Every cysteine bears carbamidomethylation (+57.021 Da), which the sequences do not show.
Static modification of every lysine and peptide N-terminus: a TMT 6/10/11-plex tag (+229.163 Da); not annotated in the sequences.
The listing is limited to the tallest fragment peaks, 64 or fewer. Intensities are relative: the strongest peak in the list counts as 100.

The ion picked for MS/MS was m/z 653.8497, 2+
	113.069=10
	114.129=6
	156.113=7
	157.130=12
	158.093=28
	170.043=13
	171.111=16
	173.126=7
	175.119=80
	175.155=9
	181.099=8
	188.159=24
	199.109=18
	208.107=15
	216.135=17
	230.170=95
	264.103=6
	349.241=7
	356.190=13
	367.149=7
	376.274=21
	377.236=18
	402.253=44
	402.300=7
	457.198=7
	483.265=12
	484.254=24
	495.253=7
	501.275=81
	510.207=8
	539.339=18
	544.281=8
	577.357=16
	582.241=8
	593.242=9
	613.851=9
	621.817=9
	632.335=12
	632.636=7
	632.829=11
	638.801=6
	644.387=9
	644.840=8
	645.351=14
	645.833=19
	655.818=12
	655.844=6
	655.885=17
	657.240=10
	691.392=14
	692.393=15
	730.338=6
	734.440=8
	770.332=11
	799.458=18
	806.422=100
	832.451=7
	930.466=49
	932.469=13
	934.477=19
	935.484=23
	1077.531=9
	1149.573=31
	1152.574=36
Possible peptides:
1) FSLNDQPTR [confident]
Formula: C54[13C]4H92N15[15N]O18
Mass error: -2.4 ppm
Backbone bonds with an ion: 6 of 8
Measured neutral mass: 1305.685 Da
Stretches of unproven order: S2-L3, P7-T8
Fragment assignments:
mz,ion
158.09,y1-NH3
175.12,y1
230.17,tag ion
349.24,a1
356.19,y3-NH3
377.24,b1
483.27,y4-H2O
484.25,y4-NH3
501.28,y4
577.36,b3
644.84,parent-H2O 2+
691.39,b4
730.34,y6
806.42,b5
930.47,y8
934.48,b6

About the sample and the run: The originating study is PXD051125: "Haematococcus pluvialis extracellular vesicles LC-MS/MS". The sample: organism: Haematococcus pluvialis; material: extracellular vesicles from culture medium; treatment: high light (350 µmol/m2/s) and sodium acetate (45 mM) stress; extract: exosome protein extraction kit, tryptic peptides; method: TMT labelling, HPLC fractionation, LC-MS/MS. Digested with trypsin.